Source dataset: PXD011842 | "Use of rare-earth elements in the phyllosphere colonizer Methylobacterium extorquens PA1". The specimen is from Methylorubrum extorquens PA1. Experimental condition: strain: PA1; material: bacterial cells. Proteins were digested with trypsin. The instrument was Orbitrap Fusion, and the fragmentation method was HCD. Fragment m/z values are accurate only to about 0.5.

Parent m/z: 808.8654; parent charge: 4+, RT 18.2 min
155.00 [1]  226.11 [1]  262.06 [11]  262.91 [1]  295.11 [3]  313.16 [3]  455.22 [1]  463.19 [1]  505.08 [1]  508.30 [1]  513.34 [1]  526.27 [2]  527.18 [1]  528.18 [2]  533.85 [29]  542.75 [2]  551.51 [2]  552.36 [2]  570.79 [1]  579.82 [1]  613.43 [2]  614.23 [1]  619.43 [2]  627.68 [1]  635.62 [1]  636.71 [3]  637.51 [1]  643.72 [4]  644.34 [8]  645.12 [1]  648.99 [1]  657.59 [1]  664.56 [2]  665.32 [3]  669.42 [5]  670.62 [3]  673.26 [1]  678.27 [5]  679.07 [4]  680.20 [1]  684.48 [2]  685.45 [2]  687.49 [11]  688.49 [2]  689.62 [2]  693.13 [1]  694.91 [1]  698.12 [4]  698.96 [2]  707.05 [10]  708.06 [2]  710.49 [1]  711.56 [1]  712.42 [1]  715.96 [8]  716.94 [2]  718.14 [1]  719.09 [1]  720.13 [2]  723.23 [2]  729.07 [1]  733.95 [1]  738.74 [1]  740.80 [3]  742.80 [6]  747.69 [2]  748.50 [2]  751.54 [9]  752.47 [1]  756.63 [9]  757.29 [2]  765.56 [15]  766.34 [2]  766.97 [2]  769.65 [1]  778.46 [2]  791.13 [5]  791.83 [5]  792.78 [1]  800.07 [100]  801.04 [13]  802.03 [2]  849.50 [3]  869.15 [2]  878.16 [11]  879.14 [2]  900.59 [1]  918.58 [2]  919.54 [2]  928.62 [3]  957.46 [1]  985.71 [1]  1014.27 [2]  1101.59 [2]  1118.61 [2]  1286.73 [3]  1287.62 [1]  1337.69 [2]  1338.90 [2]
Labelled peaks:
| m/z | ion |
|---|---|
| 262.06 | y2 |
| 918.58 | y8 |
| 1118.61 | y10 |
| 1286.73 | y12 |
| 687.49 | y13^2+ |
| 751.54 | y15^2+ |
| 800.07 | y16^2+ |
| 878.16 | y18^2+ |
| 756.63 | y25-H2O^3+ |
| 1287.62 | y12 isotope |
Proposed peptides: {"[+57.0215]-GDAMKAGEMGGGSGNTGVPGASPAAEGNKNQDSR": "45%"}
Neutral mass: 3231.432 Da